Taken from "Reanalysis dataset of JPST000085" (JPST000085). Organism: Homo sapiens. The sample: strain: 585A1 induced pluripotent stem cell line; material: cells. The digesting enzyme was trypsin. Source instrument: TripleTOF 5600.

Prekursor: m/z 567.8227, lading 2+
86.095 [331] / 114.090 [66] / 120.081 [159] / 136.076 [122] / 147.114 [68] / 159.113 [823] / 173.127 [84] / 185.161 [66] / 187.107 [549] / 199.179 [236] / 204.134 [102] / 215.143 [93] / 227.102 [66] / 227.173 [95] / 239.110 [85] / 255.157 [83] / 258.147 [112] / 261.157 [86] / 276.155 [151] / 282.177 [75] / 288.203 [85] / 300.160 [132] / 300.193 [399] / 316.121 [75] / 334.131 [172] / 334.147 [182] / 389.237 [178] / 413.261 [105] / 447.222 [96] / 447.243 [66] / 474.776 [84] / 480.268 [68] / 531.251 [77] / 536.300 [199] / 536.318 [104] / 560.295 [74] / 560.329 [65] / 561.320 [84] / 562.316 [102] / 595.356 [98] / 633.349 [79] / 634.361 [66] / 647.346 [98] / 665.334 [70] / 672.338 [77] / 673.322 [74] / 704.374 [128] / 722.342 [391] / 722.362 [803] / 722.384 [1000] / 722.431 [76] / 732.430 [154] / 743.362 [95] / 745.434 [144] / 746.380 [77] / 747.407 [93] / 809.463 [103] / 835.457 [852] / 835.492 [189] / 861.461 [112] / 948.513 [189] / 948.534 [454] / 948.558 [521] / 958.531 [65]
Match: SVLIGEFLEK
Match confidence: 99%
Modifications: none; Molecular formula: C53H87N11O16; Precursor mass error: -2.1 ppm; Intensity explained: 51%; Bond coverage: 7 of 9; Taxon: Homo sapiens; Precursor neutral mass: 1133.631 Da
Peak labels: 147.114: y1, 276.155: y2, 389.237: y3, 536.300: y4, 722.362: y6, 835.457: y7, 948.534: y8, 474.776: y8 2+, 187.107: b2, 300.193: b3, 258.147: y2-H2O, 647.346: y5-H2O, 704.374: y6-H2O, 282.177: b3-H2O, 159.113: a2, 199.179: internal-LI-CO, 227.173: internal-LI, 261.157: internal-FL, 447.222: internal-IGEF, 86.095: imm. L/I, 120.081: imm. F